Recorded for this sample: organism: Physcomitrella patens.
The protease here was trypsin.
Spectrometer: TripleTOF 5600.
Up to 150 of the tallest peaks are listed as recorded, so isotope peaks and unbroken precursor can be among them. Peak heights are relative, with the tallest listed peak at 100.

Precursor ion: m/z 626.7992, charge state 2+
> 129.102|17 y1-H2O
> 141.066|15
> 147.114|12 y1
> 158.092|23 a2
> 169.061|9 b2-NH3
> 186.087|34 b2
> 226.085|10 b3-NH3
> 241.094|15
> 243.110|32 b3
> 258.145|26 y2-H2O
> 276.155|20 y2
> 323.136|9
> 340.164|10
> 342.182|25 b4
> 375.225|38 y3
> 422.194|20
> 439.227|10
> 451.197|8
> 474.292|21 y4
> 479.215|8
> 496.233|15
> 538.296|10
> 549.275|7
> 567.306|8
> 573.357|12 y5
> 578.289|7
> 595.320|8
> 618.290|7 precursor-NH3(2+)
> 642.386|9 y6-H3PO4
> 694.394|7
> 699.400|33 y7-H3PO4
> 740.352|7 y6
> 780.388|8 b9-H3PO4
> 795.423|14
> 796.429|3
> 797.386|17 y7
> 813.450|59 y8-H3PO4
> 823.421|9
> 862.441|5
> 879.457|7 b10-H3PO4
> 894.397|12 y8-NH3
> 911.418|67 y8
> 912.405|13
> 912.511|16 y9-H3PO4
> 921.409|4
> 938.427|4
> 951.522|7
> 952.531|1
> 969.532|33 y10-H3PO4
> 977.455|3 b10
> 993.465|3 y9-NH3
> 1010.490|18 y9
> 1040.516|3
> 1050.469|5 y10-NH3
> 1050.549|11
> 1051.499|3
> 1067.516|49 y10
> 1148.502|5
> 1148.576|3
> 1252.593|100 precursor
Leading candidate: NAGVNGS(+79.97)VVVEK
Match confidence: 0.99
Elemental formula: C49H86N15O21P
Calculated monoisotopic mass: 1251.5860 Da
Precursor mass error: -1.7 ppm
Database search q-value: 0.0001